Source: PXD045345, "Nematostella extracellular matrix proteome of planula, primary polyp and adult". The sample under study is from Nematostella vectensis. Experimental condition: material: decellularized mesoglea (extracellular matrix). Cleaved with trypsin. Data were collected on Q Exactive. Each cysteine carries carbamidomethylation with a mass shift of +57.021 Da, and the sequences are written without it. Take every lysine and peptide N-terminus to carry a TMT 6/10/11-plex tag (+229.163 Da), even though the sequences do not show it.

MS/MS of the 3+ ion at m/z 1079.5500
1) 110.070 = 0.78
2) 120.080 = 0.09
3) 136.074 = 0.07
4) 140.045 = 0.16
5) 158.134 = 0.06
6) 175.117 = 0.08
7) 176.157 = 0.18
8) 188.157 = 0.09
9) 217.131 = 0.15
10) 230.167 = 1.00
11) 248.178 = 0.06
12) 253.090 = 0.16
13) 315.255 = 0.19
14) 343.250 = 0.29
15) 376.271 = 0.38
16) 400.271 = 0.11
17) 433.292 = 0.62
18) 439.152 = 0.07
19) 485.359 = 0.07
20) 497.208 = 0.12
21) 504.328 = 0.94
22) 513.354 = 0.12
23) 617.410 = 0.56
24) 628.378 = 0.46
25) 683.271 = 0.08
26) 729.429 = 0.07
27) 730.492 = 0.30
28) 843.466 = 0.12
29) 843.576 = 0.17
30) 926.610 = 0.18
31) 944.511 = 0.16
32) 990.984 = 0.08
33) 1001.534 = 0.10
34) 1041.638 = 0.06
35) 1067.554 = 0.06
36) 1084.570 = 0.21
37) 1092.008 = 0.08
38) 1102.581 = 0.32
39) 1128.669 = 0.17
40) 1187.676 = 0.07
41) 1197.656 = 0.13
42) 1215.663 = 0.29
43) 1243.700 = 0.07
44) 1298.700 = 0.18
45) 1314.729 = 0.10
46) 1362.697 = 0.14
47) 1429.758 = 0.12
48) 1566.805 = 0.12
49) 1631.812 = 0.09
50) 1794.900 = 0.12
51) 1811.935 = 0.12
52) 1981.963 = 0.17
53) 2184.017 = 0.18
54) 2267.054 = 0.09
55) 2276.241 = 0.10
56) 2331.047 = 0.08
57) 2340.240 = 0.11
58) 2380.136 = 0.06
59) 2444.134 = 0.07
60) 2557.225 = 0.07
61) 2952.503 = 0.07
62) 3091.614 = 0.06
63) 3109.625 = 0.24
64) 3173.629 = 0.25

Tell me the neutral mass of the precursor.
Evaluating 3 × (m/z − 1.00728) gives 3235.628 Da.

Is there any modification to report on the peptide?
Yes. On the peptide: oxidation on M11 and oxidation on M20.

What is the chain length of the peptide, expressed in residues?
Residue count: 26.

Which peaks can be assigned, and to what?
m/z 376.27: y1
m/z 433.29: y2
m/z 504.33: y3
m/z 617.41: y4
m/z 730.49: y5
m/z 843.58: y6
m/z 343.25: b1
m/z 400.27: b2
m/z 513.35: b3
m/z 628.38: b4
m/z 729.43: b5
m/z 843.47: b6
m/z 944.51: b7
m/z 1001.53: b8
m/z 1102.58: b9
m/z 1215.66: b10
m/z 1362.70: b11
m/z 926.61: y7-CH4SO
m/z 1041.64: y8-CH4SO
m/z 1128.67: y9-CH4SO
m/z 1243.70: y10-CH4SO
m/z 1314.73: y11-CH4SO
m/z 1429.76: y12-CH4SO
m/z 1566.81: y13-CH4SO
m/z 1084.57: b9-H2O
m/z 1197.66: b10-H2O
m/z 1298.70: b11-CH4SO
m/z 1794.90: b15-CH4SO
m/z 315.26: a1
m/z 485.36: a3
m/z 1187.68: a10
m/z 253.09: int(HD)
m/z 439.15: int(HDAD)
m/z 497.21: int(PFHD)
m/z 683.27: int(PFHDAD)
m/z 110.07: Imm-H
m/z 120.08: Imm-F
m/z 230.17: cleaved tag

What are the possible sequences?
* IGLDTNTGTLM(+15.99)PFHDADSDM(+15.99)LLIAGK (confidence 99%)

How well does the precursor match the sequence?
Calculation gives m/z 1079.5576, hence an error of -7.1 ppm.